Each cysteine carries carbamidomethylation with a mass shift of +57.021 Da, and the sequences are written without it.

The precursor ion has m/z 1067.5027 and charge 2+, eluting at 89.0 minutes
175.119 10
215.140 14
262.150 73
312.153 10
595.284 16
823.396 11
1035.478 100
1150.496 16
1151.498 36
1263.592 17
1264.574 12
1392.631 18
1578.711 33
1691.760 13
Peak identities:
175.119	y1 +R
262.150	y2 +S
595.284	y5 +FAD
823.396	y7 +EV
1035.478	y9 +PD
1150.496	y10 +D
1263.592	y11 +L
1691.760	y15
312.153	b3-H2O
215.140	a2
Shortlist:
- EISLNGEQLDPDEVFADSR	90%
Mods: none
Formula: C90H140N24O36
Error: +2.2 ppm
Explained intensity: 74%
Bond coverage: 8 of 18
Neutral mass: 2132.991 Da

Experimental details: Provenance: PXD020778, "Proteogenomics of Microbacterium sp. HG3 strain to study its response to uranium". This one is from Microbacterium sp. The proteins underwent trypsin digestion. Spectra from Q Exactive HF.